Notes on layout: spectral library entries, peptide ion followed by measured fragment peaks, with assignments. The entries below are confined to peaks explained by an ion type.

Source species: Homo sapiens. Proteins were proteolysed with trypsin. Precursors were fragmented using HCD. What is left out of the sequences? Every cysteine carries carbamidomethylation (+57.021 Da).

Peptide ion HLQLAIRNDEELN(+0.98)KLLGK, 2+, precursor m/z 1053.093
129.102   32% y(1)-H2O / 147.113   10% y(1) / 186.124   5% y(2)-H2O / 204.134   23% y(2) / 223.155   49% a(2) / 244.129   10% int N(+0.98)K / 251.150   75% b(2) / 317.218   43% y(3) / 361.198   20% b(3)-H2O / 362.181   7% b(3)-NH3
379.208   15% b(3) / 430.302   40% y(4) / 492.292   10% b(4) / 558.397   32% y(5) / 563.330   9% b(5) / 660.338   20% b(11)^2 / 673.422   9% y(6) / 676.411   7% b(6) / 716.880   12% b(12)^2 / 765.882   6% b(13)-NH3^2
774.393   65% b(13)^2 / 829.435   16% b(14)-H2O^2 / 829.932   20% b(14)-NH3^2 / 838.441   81% b(14)^2 / 885.977   74% b(15)-H2O^2 / 894.983   100% b(15)^2 / 943.018   9% b(16)-NH3^2 / 951.525   47% b(16)^2 / 980.034   13% b(17)^2 / 1044.084   17% p-H2O^2
1044.582   25% p-H2O^2 isotope / 1061.585   22% b(9) / 1190.628   8% b(10) / 1319.668   19% b(11) / 1432.752   13% b(12) / 1530.763   5% b(13)-NH3 / 1547.779   58% b(13) / 1613.887   5% y(14) / 1675.877   24% b(14) / 1726.966   6% y(15)
1760.973   8% a(15) / 1788.965   8% b(15) / 1855.034   5% y(16)
Posterior probability: 99%

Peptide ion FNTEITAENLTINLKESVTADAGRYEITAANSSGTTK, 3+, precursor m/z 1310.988
120.080   29% imm F / 129.102   22% y(1)-H2O / 147.113   16% y(1) / 215.139   15% int IT / 216.098   35% int NT / 231.097   40% int TE / 245.092   16% b(2)-NH3 / 248.160   33% y(2) / 262.118   100% b(2) / 344.181   27% int TEI
345.140   19% int NTE / 345.156   40% b(3)-H2O / 363.166   57% b(3) / 406.228   30% y(4) / 464.214   23% a(4) / 474.198   71% b(4)-H2O / 492.208   81% b(4) / 493.260   23% y(5) / 577.299   16% a(5) / 580.293   25% y(6)
587.281   29% b(5)-H2O / 605.292   19% b(5) / 688.329   15% b(6)-H2O / 694.336   36% y(7) / 706.342   15% b(6) / 765.372   23% y(8) / 813.906   50% y(16)^2 / 836.409   21% y(9) / 871.422   15% y(17)^2 / 937.459   25% y(10)
1050.533   19% y(11) / 1115.534   26% b(10)-H2O / 1179.083   28% y(23)^2 / 1235.617   18% y(24)^2 / 1236.119   31% y(24)^2 isotope / 1292.645   43% y(25)^2 / 1305.312   21% p-NH3^3 / 1349.186   33% y(26)^2 / 1391.205   30% y(27)-NH3^2 / 1399.706   62% y(27)^2
1456.251   25% y(28)^2 / 1456.754   55% y(28)^2 isotope / 1504.756   26% y(29)-NH3^2 / 1513.278   69% y(29)^2 / 1568.795   23% y(30)-H2O^2 / 1577.796   48% y(30)^2 / 1604.806   41% y(31)-NH3^2 / 1613.316   30% y(31)^2 / 1613.815   68% y(31)^2 isotope / 1626.802   52% y(16)
1654.834   21% y(32)-H2O^2 / 1663.834   74% y(32)^2 / 1913.907   19% y(19)
Posterior probability: 99%

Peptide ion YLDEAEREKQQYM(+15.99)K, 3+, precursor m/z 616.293
129.102   5% y(1)-H2O / 130.086   2% y(1)-NH3 / 136.076   90% imm Y / 147.112   2% y(1) / 245.075   2% int DE / 249.159   87% a(2) / 277.154   18% b(2) / 294.147   2% y(2) / 392.179   2% b(3) / 457.210   2% y(3)
561.934   2% y(13)^3 / 594.955   5% p-CH4SO^3 / 610.617   2% p-NH3^3 / 610.951   3% p-NH3^3 isotope / 623.295   2% b(10)-NH3^2 / 628.306   2% y(9)^2 / 628.812   2% y(9)^2 isotope / 631.822   3% y(10)-CH4SO^2 / 663.824   10% y(10)^2 / 696.345   9% y(11)-CH4SO^2
713.321   5% y(5) / 719.837   5% y(11)-NH3^2 / 728.346   15% y(11)^2 / 728.846   15% y(11)^2 isotope / 753.862   63% y(12)-CH4SO^2 / 776.851   7% y(12)-H2O^2 / 785.860   92% y(12)^2 / 786.361   100% y(12)^2 isotope / 833.399   2% y(13)-H2O^2 / 842.404   29% y(13)^2
842.904   32% y(13)^2 isotope
Posterior probability: 99%

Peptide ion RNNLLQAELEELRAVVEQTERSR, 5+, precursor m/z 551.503
172.108   4% int QA-CO / 173.092   5% int AE-CO / 175.119   5% y(1) / 200.103   3% int QA / 201.087   6% int AE / 209.630   9% y(3)^2 / 215.139   5% int EL-CO / 242.150   4% int LQ / 243.134   3% int EL / 249.643   9% b(4)^2
271.151   4% b(2) / 306.185   5% b(5)^2 / 357.199   7% a(3) / 385.194   91% b(3) / 388.704   13% y(6)^2 / 470.283   34% a(4) / 481.251   4% b(4)-NH3 / 481.938   13% y(12)^3 / 498.278   100% b(4) / 502.759   4% y(8)^2
524.953   10% y(13)^3 / 567.967   19% y(14)^3 / 568.301   23% y(14)^3 isotope / 583.367   14% a(5) / 587.812   7% y(10)^2 / 605.661   42% y(15)^3 / 611.362   45% b(5) / 631.315   4% y(5)-NH3 / 648.675   37% y(16)^3 / 657.351   4% y(11)-NH3^2
672.355   97% y(17)^3 / 713.891   5% y(12)-NH3^2 / 715.041   70% y(18)^3 / 739.420   11% b(6) / 752.736   8% y(19)^3 / 759.374   3% y(6)-NH3 / 778.412   7% y(13)-NH3^2 / 778.914   8% y(13)-NH3^2 isotope / 842.935   10% y(14)-NH3^2 / 851.445   5% y(14)^2
888.416   3% y(7)-NH3 / 899.477   6% y(15)-NH3^2 / 899.977   7% y(15)-NH3^2 isotope / 907.990   4% y(15)^2 / 908.489   5% y(15)^2 isotope / 964.000   5% y(16)-NH3^2 / 972.508   3% y(16)^2 / 973.011   5% y(16)^2 isotope / 1008.027   3% y(17)^2 / 1008.533   5% y(17)^2 isotope
Posterior probability: 99%